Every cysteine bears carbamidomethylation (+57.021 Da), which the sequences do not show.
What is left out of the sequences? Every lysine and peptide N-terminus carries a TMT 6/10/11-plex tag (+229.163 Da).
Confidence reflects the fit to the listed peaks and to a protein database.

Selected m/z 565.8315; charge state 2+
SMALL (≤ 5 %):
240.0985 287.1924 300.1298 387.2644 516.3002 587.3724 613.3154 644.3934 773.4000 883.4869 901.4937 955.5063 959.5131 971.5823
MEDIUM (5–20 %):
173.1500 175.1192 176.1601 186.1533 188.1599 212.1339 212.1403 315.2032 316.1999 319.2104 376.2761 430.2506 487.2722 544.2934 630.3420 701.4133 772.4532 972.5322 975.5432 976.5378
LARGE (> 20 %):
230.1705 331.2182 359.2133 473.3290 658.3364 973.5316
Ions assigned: whole tag at 230.17 | y2 at 473.33 | b5 at 658.34 | b1 at 359.21 | a1 at 331.22 | b4 at 544.29 | y1 at 376.28 | a5 at 630.34 | y6 at 772.45 | b2 at 430.25 | b3 at 487.27 | y5 at 701.41 | a4 at 516.30 | y4 at 644.39 | y3 at 587.37 | int(AGGN) at 300.13
Matches:
* EAGGNPK | 99%
Chemical formula: C43[13C]8H85N11[15N]2O15 | Calculated mass: 1129.6497 Da | Explained intensity: 68% | Bonds covered: 6 of 6 | Protein: Talin-1 (Tln1, P26039) | Protein's organism: Mus musculus | Measured neutral mass: 1129.648 Da | Order not fixed by the main ion series: none

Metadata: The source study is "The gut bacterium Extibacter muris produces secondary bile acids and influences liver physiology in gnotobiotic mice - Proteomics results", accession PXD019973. Derived from Mus musculus. For digestion, trypsin was used. The measurements were made on Q Exactive HF.